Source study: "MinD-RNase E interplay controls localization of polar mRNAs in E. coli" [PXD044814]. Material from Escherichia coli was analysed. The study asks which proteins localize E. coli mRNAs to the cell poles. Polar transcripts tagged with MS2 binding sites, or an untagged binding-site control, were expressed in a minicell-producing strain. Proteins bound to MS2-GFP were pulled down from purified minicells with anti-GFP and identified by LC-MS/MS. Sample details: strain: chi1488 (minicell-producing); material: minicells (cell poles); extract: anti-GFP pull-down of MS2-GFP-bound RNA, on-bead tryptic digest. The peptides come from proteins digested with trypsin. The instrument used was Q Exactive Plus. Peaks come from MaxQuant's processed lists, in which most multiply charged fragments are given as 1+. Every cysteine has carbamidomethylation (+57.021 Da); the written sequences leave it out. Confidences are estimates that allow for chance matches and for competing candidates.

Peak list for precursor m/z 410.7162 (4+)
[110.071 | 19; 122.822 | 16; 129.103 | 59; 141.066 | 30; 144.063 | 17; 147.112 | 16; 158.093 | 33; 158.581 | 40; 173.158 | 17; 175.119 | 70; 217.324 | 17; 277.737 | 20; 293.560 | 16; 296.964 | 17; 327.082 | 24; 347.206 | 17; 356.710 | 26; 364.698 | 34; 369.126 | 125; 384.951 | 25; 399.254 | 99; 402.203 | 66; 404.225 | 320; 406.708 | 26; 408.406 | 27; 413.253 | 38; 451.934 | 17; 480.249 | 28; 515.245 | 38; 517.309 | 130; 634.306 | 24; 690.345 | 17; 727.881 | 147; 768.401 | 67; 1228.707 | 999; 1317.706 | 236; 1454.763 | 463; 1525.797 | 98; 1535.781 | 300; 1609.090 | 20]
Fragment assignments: 175.12 is y1 | 1317.71 is y11 | 1454.76 is y12 | 727.88 is y12²⁺ | 1525.80 is y13 | 158.09 is a2 | 110.07 is immonium H
Possible peptides:
1) NAHADREIAYRPAR (90%)
Molecular formula: C69H110N26O21; Theoretical neutral mass: 1638.8339 Da; Error: +1.1 ppm; Matched intensity: 28%; Source protein: Aconitate hydratase A (acnA, P25516); Order not fixed by the main ion series: A4-A13